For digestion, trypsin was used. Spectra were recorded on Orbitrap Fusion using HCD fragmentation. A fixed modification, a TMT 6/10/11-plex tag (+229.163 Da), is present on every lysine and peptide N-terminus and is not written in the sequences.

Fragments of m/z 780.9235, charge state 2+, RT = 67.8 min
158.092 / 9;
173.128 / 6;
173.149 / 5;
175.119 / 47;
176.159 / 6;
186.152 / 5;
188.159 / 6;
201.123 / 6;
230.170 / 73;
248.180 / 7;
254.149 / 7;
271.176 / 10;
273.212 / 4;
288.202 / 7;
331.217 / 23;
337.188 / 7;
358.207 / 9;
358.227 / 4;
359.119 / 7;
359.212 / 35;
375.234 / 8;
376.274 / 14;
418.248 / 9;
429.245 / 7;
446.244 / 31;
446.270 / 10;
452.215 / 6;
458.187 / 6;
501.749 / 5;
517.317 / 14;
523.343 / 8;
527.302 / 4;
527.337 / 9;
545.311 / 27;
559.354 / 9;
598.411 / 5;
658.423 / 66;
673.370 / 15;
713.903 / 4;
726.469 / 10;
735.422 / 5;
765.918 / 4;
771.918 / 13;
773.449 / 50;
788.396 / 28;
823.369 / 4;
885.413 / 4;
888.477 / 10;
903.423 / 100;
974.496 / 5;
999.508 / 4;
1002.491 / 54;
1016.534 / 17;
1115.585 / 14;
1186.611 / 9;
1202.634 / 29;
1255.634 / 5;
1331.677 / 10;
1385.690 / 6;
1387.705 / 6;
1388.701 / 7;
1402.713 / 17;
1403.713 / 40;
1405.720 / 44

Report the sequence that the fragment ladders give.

The precursor's neutral mass is 1559.832 Da, given m/z 780.9235 and charge 2+.

y series, read from the C-terminus, starting from water plus a proton (19.018):
y1 175.119: +156.101 = R
y2 288.202: +113.083 = L/I
y3 375.234: +87.032 = S
y4 446.270: +71.036 = A
y5 559.354: +113.084 = L/I
y6 658.423: +99.069 = V
y7 773.449: +115.026 = D
y8 888.477: +115.028 = D
y9 1016.534: +128.057 = Q
y11 1202.634: +186.100 = possibly S + V
Last y -> MH+ (whole peptide): 358.21 = E with the terminal +229.16

From a start of one proton (1.007), the b ions read from the N-terminal end:
b1 359.212: +358.205 = E with the terminal +229.16
b2 446.244: +87.032 = S
b3 545.311: +99.067 = V
b4 673.370: +128.059 = Q
b5 788.396: +115.026 = D
b6 903.423: +115.027 = D
b7 1002.491: +99.068 = V
b8 1115.585: +113.094 = L/I
b9 1186.611: +71.026 = A
Spacing between the final b ion and MH+ minus water: 356.22 = an open gap

The spectrum matches ESVQDDVIASLR, whose calculated mass is 1559.836 Da. The mass differences alone cannot distinguish L from I.

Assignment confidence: 99%
Fragment ions:
y1: 175.119
y2: 288.202
y3: 375.234
y4: 446.270
y5: 559.354
y6: 658.423
y7: 773.449
y8: 888.477
y9: 1016.534
y11: 1202.634
b1: 359.212
b2: 446.244
b3: 545.311
b4: 673.370
b5: 788.396
b6: 903.423
b7: 1002.491
b8: 1115.585
b9: 1186.611
y1-NH3: 158.092
y2-NH3: 271.176
y3-NH3: 358.207
y4-NH3: 429.245
y9-NH3: 999.508
b3-H2O: 527.302
b6-H2O: 885.413
b10-H2O: 1255.634
a1: 331.217
a2: 418.248
a3: 517.317
a7: 974.496
prec-H2O++: 771.918
internal SL-CO: 173.128
internal SL: 201.123
internal QDD: 359.119
internal VQDD: 458.187
intact tag: 230.170